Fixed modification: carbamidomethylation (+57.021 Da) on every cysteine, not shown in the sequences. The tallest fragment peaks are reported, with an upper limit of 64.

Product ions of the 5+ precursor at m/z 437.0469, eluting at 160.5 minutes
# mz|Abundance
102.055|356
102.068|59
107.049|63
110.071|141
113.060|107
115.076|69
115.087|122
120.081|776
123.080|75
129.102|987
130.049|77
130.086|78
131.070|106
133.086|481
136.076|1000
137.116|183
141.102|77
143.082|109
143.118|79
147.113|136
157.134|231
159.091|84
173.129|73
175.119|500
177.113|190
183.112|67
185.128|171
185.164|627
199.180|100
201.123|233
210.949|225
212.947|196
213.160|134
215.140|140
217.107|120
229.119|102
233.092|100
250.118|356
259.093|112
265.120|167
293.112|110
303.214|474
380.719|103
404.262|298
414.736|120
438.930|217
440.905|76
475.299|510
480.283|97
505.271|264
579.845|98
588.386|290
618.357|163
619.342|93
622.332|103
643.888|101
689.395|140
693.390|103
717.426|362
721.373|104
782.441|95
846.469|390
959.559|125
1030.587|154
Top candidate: VINYEEFKKALEELATKR - 99%
Molecular formula: C99H161N25O30; Precursor error: +6.4 ppm; Intensity explained: 53%; Bonds covered: 12 of 17; Protein: Tubulin polymerization-promoting protein family member 3 (TPPP3, Q9BW30); Location: 69-86; Species: Homo sapiens; Observed mass: 2180.198 Da; Residues whose order the peaks leave open: V1-I2, N3-F7
Explained peaks:
m/z 175.119: y(1)
m/z 303.214: y(2)
m/z 404.262: y(3)
m/z 475.299: y(4)
m/z 588.386: y(5)
m/z 717.426: y(6)
m/z 846.469: y(7)
m/z 959.559: y(8)
m/z 480.283: y(8) 2+
m/z 1030.587: y(9)
m/z 579.845: y(10) 2+
m/z 643.888: y(11) 2+
m/z 213.160: b(2)
m/z 414.736: y(7)-H2O 2+
m/z 185.164: a(2)
m/z 157.134: internal AL-CO
m/z 185.128: internal AL
m/z 259.093: internal EE
m/z 265.120: internal YE-CO
m/z 293.112: internal YE
m/z 102.055: imm. E
m/z 120.081: imm. F
m/z 136.076: imm. Y

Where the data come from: Organism of origin: Homo sapiens. Recorded for this sample: material: breast tumour tissue (FFPE) spiked with super-SILAC mix. Protease used: trypsin. How were the ions fragmented? By HCD.